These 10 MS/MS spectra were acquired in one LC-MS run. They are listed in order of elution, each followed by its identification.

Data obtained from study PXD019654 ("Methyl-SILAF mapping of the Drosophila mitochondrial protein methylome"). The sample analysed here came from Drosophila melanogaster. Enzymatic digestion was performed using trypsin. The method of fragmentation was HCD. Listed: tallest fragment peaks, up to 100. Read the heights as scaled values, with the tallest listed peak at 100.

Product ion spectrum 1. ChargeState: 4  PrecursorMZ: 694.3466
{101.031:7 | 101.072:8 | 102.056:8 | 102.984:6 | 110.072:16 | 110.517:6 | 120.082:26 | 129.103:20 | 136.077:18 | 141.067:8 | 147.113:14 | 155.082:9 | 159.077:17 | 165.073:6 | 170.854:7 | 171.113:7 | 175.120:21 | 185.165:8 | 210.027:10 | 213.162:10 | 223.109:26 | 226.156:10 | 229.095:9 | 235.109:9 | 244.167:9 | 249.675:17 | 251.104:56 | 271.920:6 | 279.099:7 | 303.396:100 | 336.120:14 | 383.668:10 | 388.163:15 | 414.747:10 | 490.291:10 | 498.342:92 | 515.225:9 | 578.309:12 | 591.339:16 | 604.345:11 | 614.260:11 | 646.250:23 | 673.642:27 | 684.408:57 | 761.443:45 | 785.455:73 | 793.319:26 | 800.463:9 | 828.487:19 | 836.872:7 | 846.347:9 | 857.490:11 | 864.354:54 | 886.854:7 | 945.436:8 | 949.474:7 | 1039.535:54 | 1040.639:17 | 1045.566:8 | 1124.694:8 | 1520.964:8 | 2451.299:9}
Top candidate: SYHEEFAPPKKPM[Oxidation]TDDVTGEPLIR with an M+1 precursor
Reliability: 85%
PTMs: oxidation on M13
Cleavages seen: 10 of 23
Protein match: Adenylate kinase 2 (Ak2, Q9U915)
Organism: Drosophila melanogaster
Order not fixed by the main ion series: S1-Y2, P8-D16, G19-E20, P21-I23
Ion assignments: y4 at 498.342, y7 at 785.455, y6 at 684.408, b2 at 251.104, b7 at 864.354, F immonium at 120.082, b6 at 793.319, a2 at 223.109, b5 at 646.250, y1 at 175.120, Y immonium at 136.077, int(TG) at 159.077, y4++ at 249.675, H immonium at 110.072, b3 at 388.163, int(PK) at 226.156, b7-H2O at 846.347, E immonium at 102.056, b16++ at 945.436, int(TG-H2O) at 141.067

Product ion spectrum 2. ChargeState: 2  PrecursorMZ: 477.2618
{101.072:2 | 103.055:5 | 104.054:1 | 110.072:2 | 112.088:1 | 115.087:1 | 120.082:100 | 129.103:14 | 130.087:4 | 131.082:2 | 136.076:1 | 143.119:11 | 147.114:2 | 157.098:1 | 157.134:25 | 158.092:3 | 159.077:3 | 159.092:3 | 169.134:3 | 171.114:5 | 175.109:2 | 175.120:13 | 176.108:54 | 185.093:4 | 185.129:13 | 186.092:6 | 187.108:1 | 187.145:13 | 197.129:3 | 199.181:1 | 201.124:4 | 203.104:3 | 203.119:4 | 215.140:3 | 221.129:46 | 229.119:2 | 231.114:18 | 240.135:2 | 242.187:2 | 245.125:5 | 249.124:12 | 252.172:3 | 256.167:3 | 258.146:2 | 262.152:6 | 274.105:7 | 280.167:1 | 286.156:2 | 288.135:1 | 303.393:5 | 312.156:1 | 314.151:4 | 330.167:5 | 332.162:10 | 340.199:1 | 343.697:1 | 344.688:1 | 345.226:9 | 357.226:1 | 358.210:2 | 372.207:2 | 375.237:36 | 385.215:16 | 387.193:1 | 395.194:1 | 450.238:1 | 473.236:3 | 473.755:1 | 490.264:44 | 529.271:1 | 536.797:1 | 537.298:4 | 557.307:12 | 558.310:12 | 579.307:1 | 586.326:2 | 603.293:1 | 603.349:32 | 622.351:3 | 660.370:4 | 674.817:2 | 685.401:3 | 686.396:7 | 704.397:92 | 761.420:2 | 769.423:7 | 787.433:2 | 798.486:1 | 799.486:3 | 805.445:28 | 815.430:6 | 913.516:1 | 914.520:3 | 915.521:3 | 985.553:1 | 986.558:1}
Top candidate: FTTLDLSR with an M+1 precursor
Reliability: 99%
PTMs: none
Cleavages seen: 7 of 7
Order not fixed by the main ion series: none
Ion assignments: F immonium at 120.082, y6 at 704.397, a2 at 221.129, y4 at 490.264, y3 at 375.237, y5 at 603.349, y7 at 805.445, b2-H2O at 231.114, int(TL-CO) at 187.145, y1 at 175.120, b2 at 249.124, b3-H2O at 332.162, y2 at 262.152, int(TLD) at 330.167, y2-NH3 at 245.125, int(TT-H2O) at 185.093, int(LS) at 201.124, y4-NH3 at 473.236, int(TT) at 203.104, y1-NH3 at 158.092, int(TL) at 215.140, int(TL-H2O) at 197.129, y7-H2O at 787.433, int(LD) at 229.119, int(TT-CO) at 175.109, y5-NH3 at 586.326, y3-NH3 at 358.210, y6-H2O++ at 343.697, y3-H2O at 357.226, R-NH3 immonium at 112.088, int(TLD-H2O) at 312.156

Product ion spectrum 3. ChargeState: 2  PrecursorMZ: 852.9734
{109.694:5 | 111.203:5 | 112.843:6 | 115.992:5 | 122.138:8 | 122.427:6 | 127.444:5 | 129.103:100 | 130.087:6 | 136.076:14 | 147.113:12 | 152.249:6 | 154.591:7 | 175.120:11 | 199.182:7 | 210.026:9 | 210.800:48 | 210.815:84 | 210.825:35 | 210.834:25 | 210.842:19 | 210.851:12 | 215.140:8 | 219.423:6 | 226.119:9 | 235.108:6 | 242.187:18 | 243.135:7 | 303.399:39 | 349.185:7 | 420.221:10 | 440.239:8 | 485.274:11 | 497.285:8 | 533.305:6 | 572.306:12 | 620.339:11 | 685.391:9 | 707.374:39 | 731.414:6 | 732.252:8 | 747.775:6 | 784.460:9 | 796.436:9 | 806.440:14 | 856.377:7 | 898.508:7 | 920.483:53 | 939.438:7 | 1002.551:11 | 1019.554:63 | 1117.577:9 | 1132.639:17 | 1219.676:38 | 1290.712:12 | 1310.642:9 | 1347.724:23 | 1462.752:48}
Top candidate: LKDGASIVNVSSIASSR with an M+1 precursor
Reliability: 99%
PTMs: none
Cleavages seen: 14 of 16
Order not fixed by the main ion series: L1-K2
Ion assignments: y10 at 1019.554, y9 at 920.483, y15 at 1462.752, y7 at 707.374, y12 at 1219.676, y14 at 1347.724, b2 at 242.187, y11 at 1132.639, y8 at 806.440, y13 at 1290.712, b6 at 572.306, y6 at 620.339, y1 at 175.120, b5 at 485.274, y4 at 420.221, b8 at 784.460, b7 at 685.391, b9 at 898.508, y3 at 349.185, y5 at 533.305

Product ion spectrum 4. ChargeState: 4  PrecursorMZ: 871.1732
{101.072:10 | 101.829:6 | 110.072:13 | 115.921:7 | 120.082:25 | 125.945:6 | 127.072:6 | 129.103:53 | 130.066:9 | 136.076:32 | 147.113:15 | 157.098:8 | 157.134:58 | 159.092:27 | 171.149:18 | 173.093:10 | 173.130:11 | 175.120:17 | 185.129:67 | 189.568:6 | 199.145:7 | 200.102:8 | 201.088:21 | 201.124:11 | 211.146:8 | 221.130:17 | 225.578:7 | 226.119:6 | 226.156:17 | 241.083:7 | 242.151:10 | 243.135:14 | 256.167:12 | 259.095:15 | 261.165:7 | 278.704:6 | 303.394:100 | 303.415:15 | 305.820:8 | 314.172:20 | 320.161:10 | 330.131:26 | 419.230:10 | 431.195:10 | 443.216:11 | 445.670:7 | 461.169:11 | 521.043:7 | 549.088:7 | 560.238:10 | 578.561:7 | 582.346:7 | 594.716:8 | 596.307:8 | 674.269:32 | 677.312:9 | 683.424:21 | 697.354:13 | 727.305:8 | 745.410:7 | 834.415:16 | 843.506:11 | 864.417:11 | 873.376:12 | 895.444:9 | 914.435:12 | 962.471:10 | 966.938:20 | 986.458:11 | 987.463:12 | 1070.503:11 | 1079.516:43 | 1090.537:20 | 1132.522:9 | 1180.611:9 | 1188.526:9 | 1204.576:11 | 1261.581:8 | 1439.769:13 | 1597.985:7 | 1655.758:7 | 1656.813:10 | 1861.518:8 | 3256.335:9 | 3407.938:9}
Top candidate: IAEEYGVVVTFDPKPMEGQWNGAGAHTNFSTK with an M+1 precursor
Reliability: 90%
PTMs: none
Cleavages seen: 12 of 31
Protein match: Glutamine synthetase 1, mitochondrial (Gs1, P20477)
Organism: Drosophila melanogaster
Order not fixed by the main ion series: I1-A2, Y5-D12, P13-K14, P15-W20, G22-A23, G24-A25, N28-T31
Ion assignments: b2 at 185.129, a2 at 157.134, y1-H2O at 129.103, y20++ at 1079.516, Y immonium at 136.076, int(AEE) at 330.131, F immonium at 120.082, y11 at 1090.537, b3 at 314.172, y18++ at 966.938, y7 at 834.415, y1 at 147.113, y6 at 697.354, H immonium at 110.072, int(GVV) at 256.167, y12 at 1204.576, b4 at 443.216, y20-H2O++ at 1070.503, int(YGV) at 320.161, Q immonium at 101.072, y9 at 962.471, int(YGVV) at 419.230, y5 at 596.307, int(AGA) at 200.102

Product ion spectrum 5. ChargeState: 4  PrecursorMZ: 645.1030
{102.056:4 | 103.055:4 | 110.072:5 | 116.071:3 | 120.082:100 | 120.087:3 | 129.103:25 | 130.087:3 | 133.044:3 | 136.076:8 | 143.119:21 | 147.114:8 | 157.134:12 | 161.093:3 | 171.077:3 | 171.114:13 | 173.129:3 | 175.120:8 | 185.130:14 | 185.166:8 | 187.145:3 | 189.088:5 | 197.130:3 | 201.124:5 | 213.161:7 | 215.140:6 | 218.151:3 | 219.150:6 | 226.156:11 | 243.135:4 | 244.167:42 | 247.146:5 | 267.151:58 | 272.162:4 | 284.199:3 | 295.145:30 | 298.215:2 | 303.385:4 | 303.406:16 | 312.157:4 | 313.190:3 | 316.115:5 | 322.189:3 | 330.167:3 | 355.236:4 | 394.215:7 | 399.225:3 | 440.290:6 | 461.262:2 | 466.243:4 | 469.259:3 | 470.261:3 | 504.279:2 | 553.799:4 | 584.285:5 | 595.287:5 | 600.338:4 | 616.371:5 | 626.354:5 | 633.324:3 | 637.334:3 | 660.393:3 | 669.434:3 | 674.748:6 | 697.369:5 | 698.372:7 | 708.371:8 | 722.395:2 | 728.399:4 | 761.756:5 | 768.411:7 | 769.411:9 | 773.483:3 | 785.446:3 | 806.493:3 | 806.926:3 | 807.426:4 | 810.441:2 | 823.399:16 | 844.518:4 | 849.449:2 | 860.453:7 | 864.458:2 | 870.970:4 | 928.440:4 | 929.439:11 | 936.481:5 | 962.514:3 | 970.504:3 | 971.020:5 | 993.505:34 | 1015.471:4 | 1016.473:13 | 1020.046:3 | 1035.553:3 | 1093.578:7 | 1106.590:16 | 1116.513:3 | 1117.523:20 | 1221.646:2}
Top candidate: FFVLESLKDLYKGDDHTKPVPK with an M+1 precursor
Reliability: 99%
PTMs: none
Cleavages seen: 13 of 21
Protein match: Citrate transport protein (sea, Q7KSQ0)
Organism: Drosophila melanogaster
Order not fixed by the main ion series: E5-L7, D9-K12, G13-D14, T17-K18, P19-V20
Ion assignments: F immonium at 120.082, a2 at 267.151, y2 at 244.167, b2 at 295.145, y1-H2O at 129.103, y2-H2O at 226.156, y1 at 147.114, Y immonium at 136.076, b3 at 394.215, y10 at 1093.578, y4 at 440.290, H immonium at 110.072, y19+++ at 728.399, E immonium at 102.056, int(LES-H2O) at 312.157, y15++ at 870.970, y14++ M+1 at 807.426, y1-NH3 at 130.087, y14++ at 806.926, y6 at 669.434, y7 at 806.493, y18++ at 1035.553, int(LES) at 330.167, y17-NH3++ at 962.514, y8++ at 461.262, y21+++ at 810.441

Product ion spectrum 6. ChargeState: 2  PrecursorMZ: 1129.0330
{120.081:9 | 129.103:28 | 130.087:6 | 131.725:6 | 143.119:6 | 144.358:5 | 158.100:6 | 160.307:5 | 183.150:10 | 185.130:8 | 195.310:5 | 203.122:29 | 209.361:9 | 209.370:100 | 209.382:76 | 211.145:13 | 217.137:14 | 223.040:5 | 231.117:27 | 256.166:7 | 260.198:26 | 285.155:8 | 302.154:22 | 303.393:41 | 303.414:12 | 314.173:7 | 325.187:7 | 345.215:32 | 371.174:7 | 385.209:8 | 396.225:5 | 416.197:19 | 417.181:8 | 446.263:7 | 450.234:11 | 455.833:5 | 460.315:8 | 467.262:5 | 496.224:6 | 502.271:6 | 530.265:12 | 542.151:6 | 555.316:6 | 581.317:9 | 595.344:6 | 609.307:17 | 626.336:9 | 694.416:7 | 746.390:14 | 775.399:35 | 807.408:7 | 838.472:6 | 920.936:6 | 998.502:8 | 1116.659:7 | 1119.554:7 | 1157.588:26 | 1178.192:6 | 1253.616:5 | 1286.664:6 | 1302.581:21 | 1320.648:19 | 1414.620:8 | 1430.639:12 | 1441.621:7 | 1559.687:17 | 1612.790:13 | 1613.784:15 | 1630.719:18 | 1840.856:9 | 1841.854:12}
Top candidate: MVANPLAEQGC[Carbamidomethyl]SC[Carbamidomethyl]GSSFSIKL with an M+1 precursor
Reliability: 99%
PTMs: carbamidomethylation on C11 and carbamidomethylation on C13
Cleavages seen: 12 of 20
Protein match: Iron-sulfur cluster assembly 2 homolog, mitochondrial (Dmel\CG13623, Q9VC65)
Organism: Drosophila melanogaster
Order not fixed by the main ion series: M1-V2, P5-L6, G10-S12, G14-S15, S16-F17, S18-I19, K20-L21
Ion assignments: a2 at 203.122, b2 at 231.117, y2 at 260.198, b3 at 302.154, y12 at 1302.581, b4 at 416.197, y15 at 1630.719, y14 at 1559.687, b6-NH3 at 609.307, y13 at 1430.639, y17 M+1 at 1841.854, F immonium at 120.081, y17 at 1840.856, b6 at 626.336, y9 at 998.502, y4 at 460.315, int(VAN) at 285.155, y6 at 694.416, int(LAE) at 314.173, int(NPL) at 325.187, b5-NH3 at 496.224, y17++ at 920.936, y8 at 838.472, int(ANPL) at 396.225

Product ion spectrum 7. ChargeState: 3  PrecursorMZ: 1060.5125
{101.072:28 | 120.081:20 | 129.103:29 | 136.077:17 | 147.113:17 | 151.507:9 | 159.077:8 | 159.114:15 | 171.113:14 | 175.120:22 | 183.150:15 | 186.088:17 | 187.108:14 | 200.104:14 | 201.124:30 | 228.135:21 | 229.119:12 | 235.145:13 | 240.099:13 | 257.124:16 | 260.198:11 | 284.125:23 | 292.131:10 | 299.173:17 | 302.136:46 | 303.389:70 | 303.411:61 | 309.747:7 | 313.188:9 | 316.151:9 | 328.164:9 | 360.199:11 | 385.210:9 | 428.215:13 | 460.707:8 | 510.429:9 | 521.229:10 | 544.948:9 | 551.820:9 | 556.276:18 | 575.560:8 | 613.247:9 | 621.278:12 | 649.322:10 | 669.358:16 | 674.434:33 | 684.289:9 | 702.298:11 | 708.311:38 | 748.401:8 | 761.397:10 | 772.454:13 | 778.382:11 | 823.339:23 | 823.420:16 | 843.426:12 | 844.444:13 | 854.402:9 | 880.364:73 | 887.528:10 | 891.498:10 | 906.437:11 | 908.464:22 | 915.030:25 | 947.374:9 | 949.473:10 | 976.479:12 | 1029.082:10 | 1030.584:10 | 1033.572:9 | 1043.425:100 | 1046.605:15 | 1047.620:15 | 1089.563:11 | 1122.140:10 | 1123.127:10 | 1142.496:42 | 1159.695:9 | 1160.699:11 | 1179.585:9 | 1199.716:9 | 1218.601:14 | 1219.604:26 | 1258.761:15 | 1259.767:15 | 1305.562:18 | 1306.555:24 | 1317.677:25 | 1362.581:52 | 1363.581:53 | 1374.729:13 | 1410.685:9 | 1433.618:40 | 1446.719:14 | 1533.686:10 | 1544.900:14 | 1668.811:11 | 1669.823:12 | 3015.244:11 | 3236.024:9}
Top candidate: ALQDAGIKYEEVQ[Deamidated]QAVAGYVYGDSTC[Carbamidomethyl]GQR with an M+2 precursor
Reliability: 85%
PTMs: deamidation on Q13 and carbamidomethylation on C26
Cleavages seen: 19 of 28
Protein match: Sterol carrier protein 2 (ScpX, Q9VJ43)
Organism: Drosophila melanogaster
Order not fixed by the main ion series: A1-Q3, A5-G6, K8-E10, Q14-V16, T25-C26, G27-Q28
Ion assignments: y9 at 1043.425, y8 at 880.364, y12 M+1 at 1363.581, y12 at 1362.581, y5-H2O++ at 302.136, y10 at 1142.496, y13 at 1433.618, y6 at 708.311, Q immonium at 101.072, b11 M+1 at 1219.604, b12 at 1317.677, y11 M+1 at 1306.555, y7 at 823.339, b17++ at 908.464, y1 at 175.120, int(VAG) at 228.135, b6 at 556.276, y11 at 1305.562, Y immonium at 136.077, int(QAV) at 299.173, b7 at 669.358, b11 at 1218.601, b13 at 1446.719, b4 at 428.215, y5 at 621.278, b10 at 1089.563, y3 at 360.199, int(YEEV) at 521.229, int(AGY) at 292.131, b3 at 313.188

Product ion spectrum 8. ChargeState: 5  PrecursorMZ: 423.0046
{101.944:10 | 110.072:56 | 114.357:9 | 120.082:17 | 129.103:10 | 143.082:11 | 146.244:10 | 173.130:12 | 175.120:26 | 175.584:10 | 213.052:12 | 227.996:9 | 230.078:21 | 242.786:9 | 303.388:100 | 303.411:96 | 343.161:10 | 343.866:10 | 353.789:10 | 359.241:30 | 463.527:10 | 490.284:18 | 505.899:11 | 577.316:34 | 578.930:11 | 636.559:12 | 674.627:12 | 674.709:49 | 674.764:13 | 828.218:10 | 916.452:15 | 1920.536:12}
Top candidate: LDNLFHEMGHAMHSMLAR with an M+1 precursor
Reliability: 90%
PTMs: none
Cleavages seen: 6 of 17
Protein match: SD07787p (Mipep, Q8T8Q1)
Organism: Drosophila melanogaster
Order not fixed by the main ion series: L1-N3, L4-H10, A11-H13, L16-A17
Ion assignments: H immonium at 110.072, y5 at 577.316, y3 at 359.241, y1 at 175.120, y4 at 490.284, F immonium at 120.082, y8 at 916.452, b3 at 343.161

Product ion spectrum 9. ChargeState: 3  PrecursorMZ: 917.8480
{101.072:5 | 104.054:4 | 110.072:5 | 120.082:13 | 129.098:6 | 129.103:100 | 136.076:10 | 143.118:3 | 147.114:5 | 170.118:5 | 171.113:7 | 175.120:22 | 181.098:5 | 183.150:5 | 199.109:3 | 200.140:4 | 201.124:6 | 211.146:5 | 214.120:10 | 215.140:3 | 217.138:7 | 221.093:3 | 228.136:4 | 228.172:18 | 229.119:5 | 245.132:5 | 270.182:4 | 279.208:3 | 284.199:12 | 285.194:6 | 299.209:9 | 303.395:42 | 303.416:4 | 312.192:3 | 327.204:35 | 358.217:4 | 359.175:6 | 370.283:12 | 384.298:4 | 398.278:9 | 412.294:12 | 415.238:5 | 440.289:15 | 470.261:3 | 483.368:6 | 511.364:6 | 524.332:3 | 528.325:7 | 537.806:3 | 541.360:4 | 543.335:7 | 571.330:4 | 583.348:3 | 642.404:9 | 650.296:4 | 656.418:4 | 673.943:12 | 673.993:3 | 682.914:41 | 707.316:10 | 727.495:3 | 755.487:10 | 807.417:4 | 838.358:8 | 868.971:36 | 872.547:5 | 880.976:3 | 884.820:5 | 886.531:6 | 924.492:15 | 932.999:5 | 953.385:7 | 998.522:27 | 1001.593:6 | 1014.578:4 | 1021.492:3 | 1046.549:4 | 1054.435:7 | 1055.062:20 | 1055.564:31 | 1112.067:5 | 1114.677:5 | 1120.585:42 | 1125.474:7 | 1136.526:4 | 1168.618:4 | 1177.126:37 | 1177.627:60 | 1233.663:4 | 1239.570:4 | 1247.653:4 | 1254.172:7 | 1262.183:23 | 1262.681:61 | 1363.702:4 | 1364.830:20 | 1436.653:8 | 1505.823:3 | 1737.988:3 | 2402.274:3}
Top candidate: VKGILMLMQPC[Carbamidomethyl]DHIIEIAFPLRR with an M+1 precursor
Reliability: 99%
PTMs: carbamidomethylation on C11
Cleavages seen: 14 of 22
Protein match: Glutamate dehydrogenase, mitochondrial (Gdh, P54385)
Organism: Drosophila melanogaster
Order not fixed by the main ion series: V1-K2, P10-D12, H13-I14, I17-F19, P20-R22
Ion assignments: y21++ M+1 at 1262.681, y19++ M+1 at 1177.627, y18++ at 1120.585, y11++ at 682.914, y19++ at 1177.126, y14++ at 868.971, y17++ M+1 at 1055.564, y16++ at 998.522, y21++ at 1262.183, y1 at 175.120, y11 at 1364.830, y17++ at 1055.062, b2 at 228.172, y15-NH3++ at 924.492, F immonium at 120.082, int(KGIL) at 412.294, int(GIL) at 284.199, a4 at 370.283, b7 at 755.487, int(KGI) at 299.209, b6 at 642.404, b4 at 398.278, a5 at 483.368, b3 at 285.194, y8 at 1001.593, b5 at 511.364, b8 at 886.531, y9 at 1114.677, y18-NH3++ at 1112.067, y15++ at 932.999, int(GILM) at 415.238, H immonium at 110.072, b2-NH3 at 211.146, Q immonium at 101.072, y7 at 872.547, y20++ at 1233.663, y4 at 541.360, int(ILM) at 358.217, y19-NH3++ at 1168.618, y17-NH3++ at 1046.549, M immonium at 104.054, b21-H2O at 2402.274, y4-NH3 at 524.332, a7 at 727.495

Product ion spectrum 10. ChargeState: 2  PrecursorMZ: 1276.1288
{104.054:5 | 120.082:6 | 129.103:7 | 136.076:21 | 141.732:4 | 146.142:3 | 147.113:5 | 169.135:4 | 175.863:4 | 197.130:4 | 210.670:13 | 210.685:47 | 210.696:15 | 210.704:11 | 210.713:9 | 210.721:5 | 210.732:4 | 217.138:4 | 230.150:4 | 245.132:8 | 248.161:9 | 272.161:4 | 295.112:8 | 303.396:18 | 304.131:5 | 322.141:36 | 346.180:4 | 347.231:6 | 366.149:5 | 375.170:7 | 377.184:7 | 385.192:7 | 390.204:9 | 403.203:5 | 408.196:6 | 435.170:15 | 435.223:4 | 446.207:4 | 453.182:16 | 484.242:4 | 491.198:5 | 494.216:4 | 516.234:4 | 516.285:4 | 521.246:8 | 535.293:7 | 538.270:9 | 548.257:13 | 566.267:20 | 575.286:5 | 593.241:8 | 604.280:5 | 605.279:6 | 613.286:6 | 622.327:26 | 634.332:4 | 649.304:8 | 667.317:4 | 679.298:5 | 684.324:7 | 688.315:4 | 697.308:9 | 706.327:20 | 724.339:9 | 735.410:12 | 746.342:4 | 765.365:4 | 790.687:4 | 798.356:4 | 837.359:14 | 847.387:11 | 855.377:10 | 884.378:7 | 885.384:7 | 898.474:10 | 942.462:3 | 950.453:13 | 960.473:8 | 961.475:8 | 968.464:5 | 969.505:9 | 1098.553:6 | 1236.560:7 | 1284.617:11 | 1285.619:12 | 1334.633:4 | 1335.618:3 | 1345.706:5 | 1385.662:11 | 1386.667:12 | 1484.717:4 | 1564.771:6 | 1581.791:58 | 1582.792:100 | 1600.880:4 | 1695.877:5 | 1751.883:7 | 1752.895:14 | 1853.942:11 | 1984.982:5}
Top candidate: SAYMLMTGLPVTGEEAYISGMVTK with an M+2 precursor
Reliability: 99%
PTMs: none
Cleavages seen: 18 of 23
Protein match: Enoyl-CoA hydratase domain-containing protein 3, mitochondrial (Dmel\CG6984, Q7K1C3)
Organism: Drosophila melanogaster
Order not fixed by the main ion series: S1-Y3, P10-V11, G13-E14, G20-M21
Ion assignments: y15 M+1 at 1582.792, y15 at 1581.791, b3 at 322.141, y6 at 622.327, Y immonium at 136.076, b5 at 566.267, b4 at 453.182, b4-H2O at 435.170, y17 M+1 at 1752.895, b8-H2O at 837.359, b9-H2O at 950.453, b5-H2O at 548.257, y13 M+1 at 1386.667, y7 at 735.410, y12 M+1 at 1285.619, y12 at 1284.617, y13 at 1385.662, y8 at 898.474, b8 at 855.377, b6 at 697.308, a5 at 538.270, y2 at 248.161, y9 at 969.505, y5 at 535.293, y17 at 1751.883, y1-H2O at 129.103, int(SGMV) at 375.170, y10 at 1098.553, int(PVTGEE) at 613.286, y15-NH3 at 1564.771, int(YML) at 408.196, y3 at 347.231, b9 at 968.464, int(LMTG) at 403.203, M immonium at 104.054, y1 at 147.113, b3-H2O at 304.131, int(AYM) at 366.149, b6-H2O at 679.298, int(PVTGE) at 484.242, int(AYIS) at 435.223, int(TGL) at 272.161, y2-H2O at 230.150, int(LMT) at 346.180, b7 at 798.356